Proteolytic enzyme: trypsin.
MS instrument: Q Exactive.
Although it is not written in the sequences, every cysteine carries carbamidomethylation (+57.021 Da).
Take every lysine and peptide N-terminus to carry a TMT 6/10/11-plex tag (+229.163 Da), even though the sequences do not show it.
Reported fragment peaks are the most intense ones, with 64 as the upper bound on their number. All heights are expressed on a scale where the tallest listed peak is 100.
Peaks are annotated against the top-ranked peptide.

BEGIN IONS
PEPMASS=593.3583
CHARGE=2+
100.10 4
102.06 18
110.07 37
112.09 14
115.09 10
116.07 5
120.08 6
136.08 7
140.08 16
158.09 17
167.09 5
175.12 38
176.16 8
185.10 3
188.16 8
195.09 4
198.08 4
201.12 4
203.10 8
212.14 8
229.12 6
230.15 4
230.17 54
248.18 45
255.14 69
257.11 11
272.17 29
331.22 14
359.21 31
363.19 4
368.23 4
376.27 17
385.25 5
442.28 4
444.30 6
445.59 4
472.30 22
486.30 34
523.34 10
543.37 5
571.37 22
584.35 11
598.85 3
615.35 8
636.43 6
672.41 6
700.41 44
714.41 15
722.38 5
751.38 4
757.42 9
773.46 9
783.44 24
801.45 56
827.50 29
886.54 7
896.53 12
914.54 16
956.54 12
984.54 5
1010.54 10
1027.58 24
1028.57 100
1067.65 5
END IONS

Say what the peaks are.
175.12: y1; 272.17: y2; 385.25: y3; 486.30: y4; 615.35: y5; 714.41: y6; 827.50: y7; 359.21: b1; 472.30: b2; 700.41: b4; 801.45: b5; 914.54: b6; 158.09: y1-17; 255.14: y2-17; 368.23: y3-17; 783.44: b5-18; 896.53: b6-18; 331.22: a1; 444.30: a2; 543.37: a3; 672.41: a4; 773.46: a5; 886.54: a6; 584.35: precursor-18^2; 201.12: int(VE-28); 229.12: int(VE); 102.06: immonium E; 112.09: immonium R-17; 230.17: cleaved tag

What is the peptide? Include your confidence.
ELVETLPR (0.99)

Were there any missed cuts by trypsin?
No.